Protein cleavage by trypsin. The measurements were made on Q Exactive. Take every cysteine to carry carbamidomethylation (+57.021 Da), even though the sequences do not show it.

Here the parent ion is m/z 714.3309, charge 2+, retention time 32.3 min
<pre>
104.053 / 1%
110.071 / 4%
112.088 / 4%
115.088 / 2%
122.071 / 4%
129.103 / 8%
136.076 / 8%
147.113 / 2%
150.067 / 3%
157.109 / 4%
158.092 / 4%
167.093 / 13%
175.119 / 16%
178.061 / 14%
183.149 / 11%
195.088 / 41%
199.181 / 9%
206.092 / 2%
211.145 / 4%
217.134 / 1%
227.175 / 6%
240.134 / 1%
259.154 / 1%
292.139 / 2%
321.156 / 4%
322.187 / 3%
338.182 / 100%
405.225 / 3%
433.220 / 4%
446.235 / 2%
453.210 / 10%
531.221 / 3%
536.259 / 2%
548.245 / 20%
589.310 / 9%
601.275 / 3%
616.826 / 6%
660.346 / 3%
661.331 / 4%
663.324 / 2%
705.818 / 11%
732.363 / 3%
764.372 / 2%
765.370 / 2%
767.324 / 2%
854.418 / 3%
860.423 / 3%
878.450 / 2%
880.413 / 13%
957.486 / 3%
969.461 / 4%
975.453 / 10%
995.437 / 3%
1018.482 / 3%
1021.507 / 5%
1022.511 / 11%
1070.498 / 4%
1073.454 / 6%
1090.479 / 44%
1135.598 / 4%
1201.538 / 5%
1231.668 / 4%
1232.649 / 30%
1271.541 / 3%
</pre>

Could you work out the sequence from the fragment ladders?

For the precursor at m/z 714.3309 in charge state 2+, the neutral mass is 1426.647 Da.

y series, C-terminal end first, starting from the mass of water plus a proton (19.018):
y1 175.119: +156.101 = R
y2 338.182: +163.063 = Y
y3 453.210: +115.028 = D
y? 767.324: +314.114 = unidentified residues
y? 880.413: +113.089 = L/I
y? 995.437: +115.024 = D
y? 1271.541: +276.104 = a gap that could be E + F
From the last y ion to the whole peptide (MH+): 156.11 = R

From a start of one proton (1.007), the b ions read from the N-terminal end:
b? 433.220: +432.213 = unidentified residues
b? 548.245: +115.025 = D
b? 661.331: +113.086 = L/I
b? 732.363: +71.032 = A
b? 860.423: +128.060 = Q
b? 975.453: +115.030 = D
b? 1090.479: +115.026 = D
Delta mass, final b ion to full peptide (MH+ minus water): 319.16 = a gap that could be R + Y

So far the sequence reads R[276.104 Da]DLAQDDYR, with masses in place of the unread parts. Mass does not tell L from I, so L stands for either.

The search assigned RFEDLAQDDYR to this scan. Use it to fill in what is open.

The gap of 276.104 is FE, calculated 276.111.
Calculated mass 1426.648 Da; observed 1426.647 Da.

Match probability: 99%
Fragment assignments: 338.182 -> y_2, 1090.479 -> b_9, 548.245 -> b_4, 175.119 -> y_1, 880.413 -> y_7, 705.818 -> precursor-NH3^2, 975.453 -> b_8, 453.210 -> y_3, 136.076 -> immonium Y, 1073.454 -> b_9-NH3, 321.156 -> y_2-NH3, 433.220 -> b_3, 158.092 -> y_1-NH3, 157.109 -> y_1-H2O, 661.331 -> b_5, 112.088 -> immonium R-NH3, 531.221 -> b_4-NH3, 732.363 -> b_6, 995.437 -> y_8, 860.423 -> b_7, 1271.541 -> y_10, 405.225 -> a_3, 767.324 -> y_6
Apparently also in the isolation window: GHPIGSLTQMGTAR [z=2] - 195.088 -> b_2, 292.139 -> b_3, 663.324 -> y_6, 764.372 -> y_7, 1021.507 -> y_10, 1022.511 -> b_10